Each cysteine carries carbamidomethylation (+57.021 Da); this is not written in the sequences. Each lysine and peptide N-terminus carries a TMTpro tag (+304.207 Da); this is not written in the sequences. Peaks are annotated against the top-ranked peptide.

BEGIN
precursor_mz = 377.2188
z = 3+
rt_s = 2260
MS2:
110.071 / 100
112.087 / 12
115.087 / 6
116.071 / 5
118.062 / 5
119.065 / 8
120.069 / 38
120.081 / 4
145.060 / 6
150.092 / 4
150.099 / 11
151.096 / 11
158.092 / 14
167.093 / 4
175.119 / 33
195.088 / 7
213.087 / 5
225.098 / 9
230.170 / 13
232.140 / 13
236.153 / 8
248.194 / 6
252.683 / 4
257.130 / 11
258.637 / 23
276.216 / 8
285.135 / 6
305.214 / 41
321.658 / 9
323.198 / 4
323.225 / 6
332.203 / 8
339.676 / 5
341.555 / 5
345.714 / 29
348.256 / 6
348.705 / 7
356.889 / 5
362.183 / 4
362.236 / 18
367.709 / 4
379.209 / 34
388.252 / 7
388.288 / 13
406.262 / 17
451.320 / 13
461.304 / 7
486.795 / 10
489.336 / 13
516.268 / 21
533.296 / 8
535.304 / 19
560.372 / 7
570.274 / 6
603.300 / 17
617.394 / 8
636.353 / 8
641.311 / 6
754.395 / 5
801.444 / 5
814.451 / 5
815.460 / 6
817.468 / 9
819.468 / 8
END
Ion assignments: 175.119 y1 +R; 257.130 y5^2; 570.274 y6 +G; 641.311 y7 +A; 754.395 y8 +L; 489.336 b2 +AL; 560.372 b3 +A; 617.394 b4 +G; 158.092 y1-NH3; 348.256 a1; 379.209 int. LAGH; 110.071 imm H; 112.087 imm R-NH3; 305.214 tag ion
Possible peptides:
  ALAGHGGSR	98%
Mods: only the fixed ones; Calculated monoisotopic mass: 1128.6324 Da; Mass error: +1.9 ppm; Explained intensity: 38%; Bonds covered: 5 of 8; Neutral mass: 1128.635 Da; Order not fixed by the main ion series: H5-S8

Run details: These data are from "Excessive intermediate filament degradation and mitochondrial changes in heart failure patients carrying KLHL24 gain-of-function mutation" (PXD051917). The sample analysed here came from Homo sapiens. Cardiomyocytes were lysed in SDS, reduced, alkylated, digested with trypsin, labelled with TMTpro, pooled and split into 20 high-pH fractions. FFPE heart tissue was digested label-free. Both were run on nanoLC C18 with Orbitrap Exploris 480 DDA. Digestion: trypsin. For these measurements the instrument was Orbitrap Exploris 480 and fragmentation was done by HCD.